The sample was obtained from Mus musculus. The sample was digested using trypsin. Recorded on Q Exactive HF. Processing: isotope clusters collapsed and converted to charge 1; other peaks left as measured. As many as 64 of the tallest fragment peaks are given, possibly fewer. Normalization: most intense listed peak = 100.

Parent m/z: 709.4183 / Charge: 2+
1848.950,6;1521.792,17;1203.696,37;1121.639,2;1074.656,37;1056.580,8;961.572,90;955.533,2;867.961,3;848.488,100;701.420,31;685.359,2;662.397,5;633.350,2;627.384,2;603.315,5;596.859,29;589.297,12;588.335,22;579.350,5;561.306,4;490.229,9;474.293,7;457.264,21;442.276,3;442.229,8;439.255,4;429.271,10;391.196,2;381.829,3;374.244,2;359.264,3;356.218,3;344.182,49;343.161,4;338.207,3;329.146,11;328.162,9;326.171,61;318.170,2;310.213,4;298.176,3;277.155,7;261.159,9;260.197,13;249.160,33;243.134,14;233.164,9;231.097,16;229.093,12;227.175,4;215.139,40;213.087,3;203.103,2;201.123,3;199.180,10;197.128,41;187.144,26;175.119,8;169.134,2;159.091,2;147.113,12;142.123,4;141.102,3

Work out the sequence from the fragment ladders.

Since the precursor at m/z 709.4183 has charge 2+, its neutral mass is 1416.822 Da.

The y ladder begins at 19.018 (water plus a proton) and is read from the C-terminus:
y1 147.113: +128.095 = K
y2 260.197: +113.084 = L/I
y3 359.264: +99.067 = V
y4 474.293: +115.029 = D
y5 588.335: +114.042 = N
y6 701.420: +113.085 = L/I
y7 848.488: +147.068 = F
y8 961.572: +113.084 = L/I
y9 1074.656: +113.084 = L/I
y10 1203.696: +129.040 = E
Going from the last y ion to the whole peptide (MH+): 214.13 = a gap consistent with L/I + T

Here is the b series, read from the N-terminus and starting from a proton (1.007):
b2 215.139: +214.132 = a gap consistent with L/I + T
b3 344.182: +129.043 = E
b4 457.264: +113.082 = L/I

These steps get as far as [214.132]ELLFLNDVLK, leaving the gaps open. Mass does not tell L from I, so L stands for either.

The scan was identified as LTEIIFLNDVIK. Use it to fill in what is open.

LT accounts for the 214.132 gap (calc. 214.132).
Its calculated mass is 1416.823 Da, and the precursor gives 1416.822.

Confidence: very strong
Fragment assignments: 848.488 [y7], 961.572 [y8], 326.171 [b3-H2O], 344.182 [b3], 197.128 [b2-H2O], 215.139 [b2], 1203.696 [y10], 1074.656 [y9], 701.420 [y6], 187.144 [a2], 588.335 [y5], 457.264 [b4], 231.097 [int(TE)], 243.134 [int(EI)], 260.197 [y2], 147.113 [y1], 329.146 [int(NDV)], 199.180 [int(II-CO)], 429.271 [a4], 233.164 [int(IF-CO)], 261.159 [int(IF)], 490.229 [int(FLND)], 442.229 [int(LNDV)], 474.293 [y4], 439.255 [b4-H2O], 227.175 [int(II)], 343.161 [int(LND)], 359.264 [y3], 338.207 [int(EII-H2O)], 213.087 [int(TE-H2O)], 356.218 [int(EII)], 203.103 [int(TE-CO)], 374.244 [int(IIF)]